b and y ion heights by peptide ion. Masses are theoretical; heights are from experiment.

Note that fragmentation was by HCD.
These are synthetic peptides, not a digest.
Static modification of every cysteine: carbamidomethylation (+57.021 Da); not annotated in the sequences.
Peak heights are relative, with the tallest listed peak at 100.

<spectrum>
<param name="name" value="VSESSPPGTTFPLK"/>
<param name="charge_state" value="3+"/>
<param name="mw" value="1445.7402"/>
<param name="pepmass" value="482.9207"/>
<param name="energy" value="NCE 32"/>
<mz>147.11 187.11 252.66 260.20 316.15 357.25 403.18 430.75 479.27 490.21 504.32 587.27 605.37 706.41 763.43 860.49 957.54</mz>
<abundance>33 56 2 10 15 96 7 18 15 4 21 3 18 10 39 100 3</abundance>
<ann>"y1+" "b2+" "y4++" "y2+" "b3+" "y3+" "b4+" "y8++" "y9++" "b5+" "y4+" "b6+" "y5+" "y6+" "y7+" "y8+" "y9+"</ann>
</spectrum>

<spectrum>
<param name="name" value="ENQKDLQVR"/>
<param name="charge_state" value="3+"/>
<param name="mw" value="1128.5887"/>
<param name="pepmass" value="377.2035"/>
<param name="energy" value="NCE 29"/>
<mz>137.60 175.12 244.09 258.17 274.19 379.73 402.25 500.78 515.33 615.27 630.36 728.36 758.45</mz>
<abundance>1 58 1 1 100 11 94 4 35 3 54 1 9</abundance>
<ann>"y2++" "y1+" "b2+" "y4++" "y2+" "y6++" "y3+" "y8++" "y4+" "b5+" "y5+" "b6+" "y6+"</ann>
</spectrum>

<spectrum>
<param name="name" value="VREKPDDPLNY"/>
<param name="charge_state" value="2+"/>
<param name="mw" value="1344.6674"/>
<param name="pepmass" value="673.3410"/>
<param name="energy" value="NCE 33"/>
<mz>182.08 256.18 296.12 305.69 363.20 385.22 409.21 420.71 469.24 506.26 513.31 525.78 582.80 621.29 725.39 833.37 840.42 937.47 1050.56 1164.60</mz>
<abundance>9 5 22 1 10 5 2 27 24 18 22 48 26 2 26 4 100 8 21 2</abundance>
<ann>"y1+" "b2+" "y2+" "b5++" "b6++" "b3+" "y3+" "b7++" "b8++" "y4+" "b4+" "b9++" "b10++" "y5+" "b6+" "y7+" "b7+" "b8+" "b9+" "b10+"</ann>
</spectrum>

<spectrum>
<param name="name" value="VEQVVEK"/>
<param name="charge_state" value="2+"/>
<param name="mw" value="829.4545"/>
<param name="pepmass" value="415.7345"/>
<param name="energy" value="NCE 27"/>
<mz>147.11 229.12 276.16 357.18 375.22 474.29 602.35 731.39</mz>
<abundance>35 59 20 13 31 28 90 100</abundance>
<ann>"y1+" "b2+" "y2+" "b3+" "y3+" "y4+" "y5+" "y6+"</ann>
</spectrum>

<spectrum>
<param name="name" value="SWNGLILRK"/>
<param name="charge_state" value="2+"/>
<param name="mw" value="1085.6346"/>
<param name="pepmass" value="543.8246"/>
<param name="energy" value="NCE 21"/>
<mz>147.11 274.12 303.21 388.16 407.27 416.30 445.18 470.77 500.31 529.38 558.27 642.47 671.35 699.49 813.53 940.54</mz>
<abundance>12 67 9 9 38 21 10 5 12 33 10 10 5 50 100 10</abundance>
<ann>"y1+" "b2+" "y2+" "b3+" "y7++" "y3+" "b4+" "b8++" "y8++" "y4+" "b5+" "y5+" "b6+" "y6+" "y7+" "b8+"</ann>
</spectrum>

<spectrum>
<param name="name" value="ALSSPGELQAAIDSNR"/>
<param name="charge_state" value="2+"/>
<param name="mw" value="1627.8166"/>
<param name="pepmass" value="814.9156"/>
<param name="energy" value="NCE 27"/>
<mz>175.12 185.13 272.16 289.16 359.19 376.19 456.25 491.22 513.27 587.30 604.30 635.82 642.31 675.34 679.34 722.85 746.38 755.39 779.40 874.44 883.45 954.49 987.52 1025.53 1116.56 1138.61 1173.59 1270.64 1357.67 1444.70</mz>
<abundance>2 12 4 1 3 9 1 14 1 1 11 100 2 13 21 4 18 1 2 20 1 2 16 2 3 1 10 45 4 8</abundance>
<ann>"y1+" "b2+" "b3+" "y2+" "b4+" "y3+" "b5+" "y4+" "b6+" "y11++" "y5+" "y12++" "b7+" "y6+" "y13++" "y14++" "y7+" "b8+" "y15++" "y8+" "b9+" "b10+" "y9+" "b11+" "y10+" "b12+" "y11+" "y12+" "y13+" "y14+"</ann>
</spectrum>

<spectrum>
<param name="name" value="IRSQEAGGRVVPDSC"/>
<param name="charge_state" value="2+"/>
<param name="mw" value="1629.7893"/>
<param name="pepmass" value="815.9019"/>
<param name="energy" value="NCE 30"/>
<mz>179.05 266.08 270.19 478.16 478.26 527.79 577.23 577.33 614.33 683.37 685.36 726.88 759.36 946.44 1017.48 1146.52 1361.61</mz>
<abundance>1 3 3 20 2 1 3 10 5 100 1 8 1 2 5 1 6</abundance>
<ann>"y1+" "y2+" "b2+" "y4+" "b9++" "b10++" "y5+" "b11++" "b5+" "b13++" "b6+" "b14++" "y14++" "y9+" "y10+" "y11+" "y13+"</ann>
</spectrum>

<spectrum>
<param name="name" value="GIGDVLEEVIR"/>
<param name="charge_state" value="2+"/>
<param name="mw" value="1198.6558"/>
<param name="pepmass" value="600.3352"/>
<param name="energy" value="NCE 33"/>
<mz>171.11 175.12 228.13 288.20 343.16 379.72 387.27 429.26 442.23 516.31 555.31 571.82 645.36 684.36 758.44 813.40 857.51 972.54 1029.56</mz>
<abundance>41 14 11 8 21 2 11 1 11 25 1 1 55 1 89 1 34 15 100</abundance>
<ann>"b2+" "y1+" "b3+" "y2+" "b4+" "y6++" "y3+" "y7++" "b5+" "y4+" "b6+" "y10++" "y5+" "b7+" "y6+" "b8+" "y7+" "y8+" "y9+"</ann>
</spectrum>

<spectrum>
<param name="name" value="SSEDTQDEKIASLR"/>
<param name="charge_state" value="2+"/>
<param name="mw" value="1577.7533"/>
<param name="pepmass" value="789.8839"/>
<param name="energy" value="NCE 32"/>
<mz>175.07 175.12 375.24 446.27 466.26 520.19 530.29 559.36 580.82 638.33 687.45 702.85 746.37 763.27 816.49 931.52 1059.58 1133.50 1160.63 1275.65</mz>
<abundance>31 61 42 100 17 22 21 66 50 27 71 26 38 17 84 99 63 20 44 42</abundance>
<ann>"b2+" "y1+" "y3+" "y4+" "y8++" "b5+" "y9++" "y5+" "y10++" "y11++" "y6+" "y12++" "y13++" "b7+" "y7+" "y8+" "y9+" "b10+" "y10+" "y11+"</ann>
</spectrum>

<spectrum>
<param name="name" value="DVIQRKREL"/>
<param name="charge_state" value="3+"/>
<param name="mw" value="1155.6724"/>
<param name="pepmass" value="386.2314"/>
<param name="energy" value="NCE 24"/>
<mz>132.10 215.10 273.17 328.19 351.22 415.25 417.25 448.77 471.80 513.30 521.33 545.34</mz>
<abundance>1 6 1 1 2 15 1 1 100 1 4 1</abundance>
<ann>"y1+" "b2+" "y4++" "b3+" "y5++" "y6++" "y3+" "b7++" "y7++" "b8++" "y8++" "y4+"</ann>
</spectrum>